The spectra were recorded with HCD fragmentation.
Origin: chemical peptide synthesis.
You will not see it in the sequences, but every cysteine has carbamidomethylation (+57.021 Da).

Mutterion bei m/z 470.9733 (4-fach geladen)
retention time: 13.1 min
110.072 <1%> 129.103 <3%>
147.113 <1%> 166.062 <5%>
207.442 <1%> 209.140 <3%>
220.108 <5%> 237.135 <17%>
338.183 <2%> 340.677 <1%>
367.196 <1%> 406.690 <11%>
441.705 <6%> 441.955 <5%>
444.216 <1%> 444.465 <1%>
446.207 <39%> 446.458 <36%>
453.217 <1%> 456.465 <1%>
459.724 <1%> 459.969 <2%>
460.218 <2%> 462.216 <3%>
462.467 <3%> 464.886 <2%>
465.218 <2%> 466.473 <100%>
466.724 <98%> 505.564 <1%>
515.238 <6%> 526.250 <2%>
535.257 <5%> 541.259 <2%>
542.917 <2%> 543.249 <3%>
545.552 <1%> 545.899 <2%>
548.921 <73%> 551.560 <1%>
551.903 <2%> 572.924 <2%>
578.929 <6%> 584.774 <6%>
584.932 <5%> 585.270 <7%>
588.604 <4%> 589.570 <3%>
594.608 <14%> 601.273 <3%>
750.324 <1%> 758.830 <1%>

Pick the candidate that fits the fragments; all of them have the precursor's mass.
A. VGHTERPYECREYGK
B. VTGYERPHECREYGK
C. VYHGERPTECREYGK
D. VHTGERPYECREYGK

The answer is VHTGERPYECREYGK, option D.

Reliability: confident, 99%
Interpreted peaks:
H immonium: 110.072
y1-H2O: 129.103
y1: 147.113
a2: 209.140
b2: 237.135
b3: 338.183
b6²⁺: 340.677
y3: 367.196
y6²⁺: 406.690
y14⁴⁺: 446.207
y14⁴⁺ isotope: 446.458
y10³⁺: 453.217
parent-H2O⁴⁺: 466.473
parent-H2O⁴⁺ isotope: 466.724
b12³⁺: 505.564
y12³⁺: 515.238
b9-H2O²⁺: 526.250
b9²⁺: 535.257
y13³⁺: 548.921
b14³⁺: 578.929
y14³⁺: 594.608
y9²⁺: 601.273